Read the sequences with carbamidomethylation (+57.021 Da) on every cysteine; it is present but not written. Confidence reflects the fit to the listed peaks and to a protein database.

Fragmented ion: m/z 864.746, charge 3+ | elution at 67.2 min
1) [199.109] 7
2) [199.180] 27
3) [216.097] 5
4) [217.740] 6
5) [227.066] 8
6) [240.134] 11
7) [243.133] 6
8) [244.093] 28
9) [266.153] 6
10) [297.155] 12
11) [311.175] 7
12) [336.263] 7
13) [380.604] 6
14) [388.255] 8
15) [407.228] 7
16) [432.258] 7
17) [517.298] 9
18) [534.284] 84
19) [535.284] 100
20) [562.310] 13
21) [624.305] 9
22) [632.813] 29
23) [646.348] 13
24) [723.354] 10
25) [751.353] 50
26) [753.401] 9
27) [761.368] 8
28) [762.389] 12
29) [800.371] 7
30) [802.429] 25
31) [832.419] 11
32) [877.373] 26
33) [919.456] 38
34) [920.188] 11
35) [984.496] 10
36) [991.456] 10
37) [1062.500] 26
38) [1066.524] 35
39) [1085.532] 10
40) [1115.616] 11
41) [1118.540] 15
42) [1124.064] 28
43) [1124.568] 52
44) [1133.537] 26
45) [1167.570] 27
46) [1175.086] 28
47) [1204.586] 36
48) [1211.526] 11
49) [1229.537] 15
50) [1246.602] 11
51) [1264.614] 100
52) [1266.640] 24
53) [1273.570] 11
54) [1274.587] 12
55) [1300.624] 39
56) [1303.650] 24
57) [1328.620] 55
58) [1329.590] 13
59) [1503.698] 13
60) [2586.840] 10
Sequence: NQ[Deamidated]GEGAAEREVSVPTFSWEEIQK - low or N[Deamidated]QGEGAAEREVSVPTFSWEEIQK - low
Localization is not certain.
Taxon: Homo sapiens
Observed mass: 2591.216 Da
Peaks accounted for for the leading candidate: a_2 (216.097), b_2-NH3 (227.066), b_2 (244.093), y_3 (388.255), y_4 (517.298), y_10-NH3(2+) (624.305), y_10(2+) (632.813), y_5 (646.348), y_6 (832.419), y_7 (919.456), y_8 (1066.524), y_9 (1167.570), y_21(2+) (1175.086), b_12-H2O (1211.526), b_12 (1229.537), y_10-H2O (1246.602), y_10 (1264.614), b_13 (1328.620)

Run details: Sample species: Homo sapiens. Experimental condition: strain: U2OS; treatment: hydroxyurea; time: 24 h; extract: His10-SUMO-2 conjugate purification (denaturing). Fragmentation = HCD.